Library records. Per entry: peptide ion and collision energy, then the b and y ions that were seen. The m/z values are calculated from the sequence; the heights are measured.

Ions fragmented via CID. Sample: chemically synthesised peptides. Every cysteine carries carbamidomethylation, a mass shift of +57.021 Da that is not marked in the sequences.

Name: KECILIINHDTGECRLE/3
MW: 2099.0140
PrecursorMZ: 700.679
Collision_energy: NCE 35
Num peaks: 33
258.14 20 b2
261.14 20 y2
417.25 30 y3
418.18 20 b3
432.70 10 y7^2
490.21 10 y8^2
531.26 50 b4
558.74 270 y9^2
561.31 140 b9^2
577.28 270 y4
615.76 220 y10^2
618.82 529 b10^2
644.34 120 b5
669.35 150 b11^2
672.30 100 y11^2
706.32 40 y5
728.85 200 y12^2
757.43 190 b6
762.38 120 b13^2
763.34 270 y6
785.39 240 y13^2
842.40 140 b14^2
864.39 619 y7
870.51 170 b7
920.45 100 b15^2
921.95 569 y15^2
976.99 70 b16^2
979.41 440 y8
984.55 170 b8
986.47 999 y16^2
1116.47 70 y9
1230.52 80 y10
1343.60 30 y11

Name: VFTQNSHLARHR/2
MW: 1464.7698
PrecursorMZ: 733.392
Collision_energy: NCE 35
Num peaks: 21
247.14 77 b2
312.18 307 y2
438.75 38 y7^2
468.28 77 y3
476.25 38 b4
539.32 77 y4
559.80 77 y9^2
590.29 77 b5
610.32 192 y10^2
646.34 192 b11^2
652.40 115 y5
677.33 38 b6
683.86 115 y11^2
789.46 77 y6
814.38 192 b7
876.49 77 y7
927.47 154 b8
990.53 38 y8
998.51 192 b9
1154.61 461 b10
1291.67 999 b11

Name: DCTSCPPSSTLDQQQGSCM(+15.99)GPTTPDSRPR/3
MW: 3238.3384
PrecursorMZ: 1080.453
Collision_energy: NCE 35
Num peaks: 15
515.30 50 y4
542.28 10 y10^2
624.18 50 b5
727.38 20 y6
767.84 30 y14^2
959.93 50 y17^2
1017.44 50 y18^2
1124.51 30 y20^2
1168.02 30 y21^2
1211.54 30 y22^2
1260.07 60 y23^2
1308.59 999 y24^2
1388.61 140 y25^2
1432.12 90 y26^2
1482.65 50 y27^2

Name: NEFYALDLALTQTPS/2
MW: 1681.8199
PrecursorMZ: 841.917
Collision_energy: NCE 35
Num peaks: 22
304.15 178 y3
391.16 178 b3
432.21 143 y4
533.26 392 y5
554.22 214 b4
625.26 285 b5
646.34 535 y6
717.38 820 y7
738.35 999 b6
830.46 250 y8
853.37 71 b7
945.49 963 y9
966.46 678 b8
1037.49 714 b9
1058.57 214 y10
1129.61 285 y11
1150.58 963 b10
1251.63 250 b11
1292.67 107 y12
1379.68 285 b12
1439.74 36 y13
1480.73 678 b13

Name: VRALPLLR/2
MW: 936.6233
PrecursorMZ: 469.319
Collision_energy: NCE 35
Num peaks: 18
175.12 490 y1
220.65 20 b4^2
249.67 20 y4^2
256.18 260 b2
269.18 100 b5^2
288.20 100 y2
325.72 30 b6^2
327.21 50 b3
382.26 50 b7^2
401.29 70 y3
419.78 140 y7^2
440.30 310 b4
498.34 589 y4
537.35 30 b5
611.42 220 y5
650.43 589 b6
682.46 999 y6
763.52 819 b7